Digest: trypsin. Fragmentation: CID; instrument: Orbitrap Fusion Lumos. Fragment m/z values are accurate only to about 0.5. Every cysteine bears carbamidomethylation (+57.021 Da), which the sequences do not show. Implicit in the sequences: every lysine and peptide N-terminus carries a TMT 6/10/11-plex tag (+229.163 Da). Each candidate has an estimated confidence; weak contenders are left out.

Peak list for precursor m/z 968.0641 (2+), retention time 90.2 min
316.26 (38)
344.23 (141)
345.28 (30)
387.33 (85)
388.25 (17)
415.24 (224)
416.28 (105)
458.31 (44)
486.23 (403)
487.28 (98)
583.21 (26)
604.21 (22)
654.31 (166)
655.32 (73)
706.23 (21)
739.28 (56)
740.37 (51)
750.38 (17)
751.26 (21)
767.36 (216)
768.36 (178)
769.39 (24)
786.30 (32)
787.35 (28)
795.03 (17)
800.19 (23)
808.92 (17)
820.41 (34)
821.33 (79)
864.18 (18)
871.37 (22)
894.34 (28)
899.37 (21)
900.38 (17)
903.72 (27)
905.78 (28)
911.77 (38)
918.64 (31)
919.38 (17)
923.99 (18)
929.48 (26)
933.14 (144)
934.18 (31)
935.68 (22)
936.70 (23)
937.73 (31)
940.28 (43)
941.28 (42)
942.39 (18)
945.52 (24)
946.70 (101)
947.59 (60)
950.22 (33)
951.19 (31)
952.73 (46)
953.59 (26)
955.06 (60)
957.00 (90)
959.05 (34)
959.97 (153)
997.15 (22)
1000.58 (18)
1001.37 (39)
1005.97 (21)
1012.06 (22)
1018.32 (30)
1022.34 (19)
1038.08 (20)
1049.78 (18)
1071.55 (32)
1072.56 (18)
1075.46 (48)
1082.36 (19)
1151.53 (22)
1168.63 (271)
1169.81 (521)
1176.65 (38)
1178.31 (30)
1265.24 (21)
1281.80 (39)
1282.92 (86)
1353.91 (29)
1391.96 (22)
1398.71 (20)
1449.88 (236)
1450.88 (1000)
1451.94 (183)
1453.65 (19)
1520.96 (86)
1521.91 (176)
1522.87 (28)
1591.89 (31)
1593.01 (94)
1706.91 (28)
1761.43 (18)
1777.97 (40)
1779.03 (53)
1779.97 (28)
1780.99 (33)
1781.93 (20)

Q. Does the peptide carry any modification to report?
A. Negative.

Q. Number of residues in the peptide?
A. Length: 17 residues.

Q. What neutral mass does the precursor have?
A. That works out to 1934.114 Da: (m/z − 1.00728) × 2.

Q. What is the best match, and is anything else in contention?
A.
- NAAPALPATLGALEQLR (99%)

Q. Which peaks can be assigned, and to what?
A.
- 316.26: a1
- 344.23: b1
- 387.33: a2
- 415.24: b2
- 416.28: y3
- 458.31: a3
- 486.23: b3
- 487.28: b3 iso1
- 583.21: b4
- 654.31: b5
- 655.32: b5 iso1
- 750.38: b6-NH3
- 767.36: b6
- 786.30: y7
- 935.68: b8
- 959.05: precursor-H2O²⁺
- 959.97: precursor-NH3²⁺
- 1071.55: y10
- 1072.56: y10 iso1
- 1168.63: y11
- 1281.80: y12
- 1449.88: y14
- 1520.96: y15
- 1591.89: y16

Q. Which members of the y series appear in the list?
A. y3, y7, y10, y11, y12, y14, y15 and y16.

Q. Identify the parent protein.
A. Procollagen galactosyltransferase 1 (Colgalt1, Q8K297), residues 57 to 73.